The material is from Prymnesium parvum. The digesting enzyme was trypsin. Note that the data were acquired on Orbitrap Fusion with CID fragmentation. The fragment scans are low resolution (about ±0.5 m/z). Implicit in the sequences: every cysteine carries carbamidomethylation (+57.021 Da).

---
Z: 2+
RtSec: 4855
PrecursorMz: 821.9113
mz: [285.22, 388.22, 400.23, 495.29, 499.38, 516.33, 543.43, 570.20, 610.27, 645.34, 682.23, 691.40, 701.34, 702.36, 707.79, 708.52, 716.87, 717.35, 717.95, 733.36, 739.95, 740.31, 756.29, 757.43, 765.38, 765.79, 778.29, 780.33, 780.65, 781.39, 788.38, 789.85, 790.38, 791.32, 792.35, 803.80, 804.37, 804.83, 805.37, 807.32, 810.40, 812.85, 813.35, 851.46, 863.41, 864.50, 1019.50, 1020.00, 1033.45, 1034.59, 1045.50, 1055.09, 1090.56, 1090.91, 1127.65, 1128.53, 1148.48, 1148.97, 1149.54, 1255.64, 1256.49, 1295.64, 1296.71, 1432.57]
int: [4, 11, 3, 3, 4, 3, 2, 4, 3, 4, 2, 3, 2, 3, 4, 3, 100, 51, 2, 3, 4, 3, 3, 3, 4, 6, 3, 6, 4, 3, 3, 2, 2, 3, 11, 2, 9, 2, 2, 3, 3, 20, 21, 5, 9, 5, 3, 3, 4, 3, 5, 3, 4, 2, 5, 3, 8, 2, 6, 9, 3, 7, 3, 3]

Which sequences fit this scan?
1) LPHFDAVAFEQPSGK: 0.99

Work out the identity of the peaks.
[(388.22, "y4"), (495.29, "b4"), (516.33, "y5"), (610.27, "b5"), (645.34, "y6"), (716.87, "y13++"), (765.38, "y14++"), (780.33, "b7"), (792.35, "y7"), (812.85, "p-H2O++"), (851.46, "b8"), (863.41, "y8"), (864.50, "y8 M+1"), (1033.45, "y10"), (1034.59, "y10 M+1"), (1127.65, "b10"), (1128.53, "b10 M+1"), (1148.48, "y11"), (1255.64, "b11"), (1256.49, "b11 M+1"), (1295.64, "y12"), (1296.71, "y12 M+1")]

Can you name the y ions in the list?
y4, y5, y6, y7, y8, y10, y11, y12, y13 and y14.